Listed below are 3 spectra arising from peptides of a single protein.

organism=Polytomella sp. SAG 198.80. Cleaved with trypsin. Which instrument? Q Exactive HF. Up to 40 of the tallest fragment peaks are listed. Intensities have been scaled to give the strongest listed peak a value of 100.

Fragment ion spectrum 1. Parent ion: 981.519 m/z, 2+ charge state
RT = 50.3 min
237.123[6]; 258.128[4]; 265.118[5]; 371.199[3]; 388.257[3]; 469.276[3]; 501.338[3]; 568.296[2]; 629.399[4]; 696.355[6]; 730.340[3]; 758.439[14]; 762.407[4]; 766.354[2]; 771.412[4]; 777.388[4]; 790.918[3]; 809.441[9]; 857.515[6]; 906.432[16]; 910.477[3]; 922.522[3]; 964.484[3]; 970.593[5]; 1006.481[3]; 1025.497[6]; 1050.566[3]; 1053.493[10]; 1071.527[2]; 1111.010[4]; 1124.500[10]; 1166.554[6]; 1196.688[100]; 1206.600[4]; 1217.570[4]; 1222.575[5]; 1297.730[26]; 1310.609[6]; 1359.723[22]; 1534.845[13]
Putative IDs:
1. TYVGPM(ox)TPELVEQILQK [0.99]
Fragment ions: 237.12 a2, 265.12 b2, 388.26 y3, 501.34 y4, 568.30 internal PELVE, 629.40 y5, 696.36 internal PELVEQ, 758.44 y6, 762.41 y13-18^2, 766.35 b7, 771.41 y13^2, 790.92 y14-18^2, 857.52 y7, 970.59 y8, 1196.69 y10, 1297.73 y11, 1534.85 y14-64

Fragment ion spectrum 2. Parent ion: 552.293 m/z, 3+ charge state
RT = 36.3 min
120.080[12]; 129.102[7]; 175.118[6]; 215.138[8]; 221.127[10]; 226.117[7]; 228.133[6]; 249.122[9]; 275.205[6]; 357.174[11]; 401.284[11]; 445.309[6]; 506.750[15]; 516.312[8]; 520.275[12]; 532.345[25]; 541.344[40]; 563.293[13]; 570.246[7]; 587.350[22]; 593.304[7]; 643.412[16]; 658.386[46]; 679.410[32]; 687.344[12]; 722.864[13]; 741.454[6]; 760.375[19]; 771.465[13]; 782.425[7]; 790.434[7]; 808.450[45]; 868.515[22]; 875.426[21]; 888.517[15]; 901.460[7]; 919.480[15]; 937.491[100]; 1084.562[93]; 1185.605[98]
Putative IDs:
1. LNELTFEEFSGLKK [0.99]
Fragment ions: 120.08 F immonium, 129.10 y1-18, 215.14 internal LT, 221.13 internal TF-28, 228.13 b2, 249.12 internal TF, 275.21 y2, 357.17 b3, 445.31 y4, 532.35 y5, 593.30 y10^2, 679.41 y6, 790.43 y7-18, 808.45 y7, 919.48 y8-18, 937.49 y8, 1084.56 y9, 1185.61 y10

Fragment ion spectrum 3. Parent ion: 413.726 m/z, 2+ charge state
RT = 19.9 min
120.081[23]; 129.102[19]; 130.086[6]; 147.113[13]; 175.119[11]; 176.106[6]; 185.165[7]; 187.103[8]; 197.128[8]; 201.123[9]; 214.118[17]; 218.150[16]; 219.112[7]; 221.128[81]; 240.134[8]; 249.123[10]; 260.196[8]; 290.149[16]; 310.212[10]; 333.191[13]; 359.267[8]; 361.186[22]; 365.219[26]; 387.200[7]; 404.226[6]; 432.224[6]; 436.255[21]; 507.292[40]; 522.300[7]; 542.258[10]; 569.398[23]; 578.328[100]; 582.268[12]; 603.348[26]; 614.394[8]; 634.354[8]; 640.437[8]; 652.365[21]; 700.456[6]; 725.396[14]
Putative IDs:
1. TFAAAFAK [0.99]
Fragment ions: 120.08 F immonium, 129.10 y1-18, 130.09 y1-17, 147.11 y1, 201.12 y2-17, 214.12 internal AAA, 218.15 y2, 219.11 internal FA, 221.13 a2, 249.12 b2, 290.15 internal FAA, 361.19 internal FAAA, 365.22 y3, 436.26 y4, 507.29 y5, 578.33 y6, 725.40 y7

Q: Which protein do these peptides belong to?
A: Carbamoyl phosphate synthase arginine-specific large chain, chloroplastic (PPAR00522_LOCUS9383, A0A7S0YCQ4, Polytomella parva).

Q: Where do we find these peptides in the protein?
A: TYVGPMTPELVEQILQK (22-38), LNELTFEEFSGLKK (438-451), TFAAAFAK (893-900).

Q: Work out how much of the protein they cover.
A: 4% coverage, from 39 of 1055 residues.